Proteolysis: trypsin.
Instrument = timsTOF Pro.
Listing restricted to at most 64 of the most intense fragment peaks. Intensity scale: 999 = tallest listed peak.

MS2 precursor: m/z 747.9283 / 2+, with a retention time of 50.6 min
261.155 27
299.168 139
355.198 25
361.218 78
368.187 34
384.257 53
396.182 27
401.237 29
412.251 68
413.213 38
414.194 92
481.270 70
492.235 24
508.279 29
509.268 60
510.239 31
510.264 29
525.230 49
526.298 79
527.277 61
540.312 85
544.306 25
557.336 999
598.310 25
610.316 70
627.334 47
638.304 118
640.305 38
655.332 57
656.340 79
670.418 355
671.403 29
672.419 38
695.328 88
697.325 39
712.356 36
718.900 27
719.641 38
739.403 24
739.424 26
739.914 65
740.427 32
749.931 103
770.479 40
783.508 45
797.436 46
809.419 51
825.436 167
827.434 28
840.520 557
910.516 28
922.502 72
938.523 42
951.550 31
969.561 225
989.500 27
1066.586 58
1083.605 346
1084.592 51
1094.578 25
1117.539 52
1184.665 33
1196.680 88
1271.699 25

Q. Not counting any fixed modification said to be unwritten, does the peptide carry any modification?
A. Negative.

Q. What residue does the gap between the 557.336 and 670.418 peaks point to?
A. Gap of 113.082 observed, consistent with residue mass 113.084 for leucine or isoleucine (L/I).

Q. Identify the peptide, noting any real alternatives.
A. {"LGQINEGLIPVSVR": 0.99}

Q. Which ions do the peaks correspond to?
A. 299.168 = b3; 361.218 = y3; 384.257 = a4; 412.251 = b4; 413.213 = GQIN internal; 414.194 = INEG internal; 508.279 = b5-H2O; 509.268 = b5-NH3; 526.298 = b5; 540.312 = y5-NH3; 557.336 = y5; 638.304 = b6-NH3; 655.332 = b6; 670.418 = y6; 695.328 = b7-NH3; 712.356 = b7; 739.424 = precursor-NH3(2+); 783.508 = y7; 825.436 = b8; 840.520 = y8; 938.523 = b9; 951.550 = y9-H2O; 969.561 = y9; 1066.586 = y10-NH3; 1083.605 = y10; 1196.680 = y11

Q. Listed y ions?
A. y3, y5, y6, y7, y8, y9, y10 and y11.

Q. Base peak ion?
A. Peak at m/z 557.336, assigned y5: the last 5 residues (PVSVR), charge 1+.

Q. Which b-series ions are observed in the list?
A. b3, b4, b5, b6, b7, b8 and b9.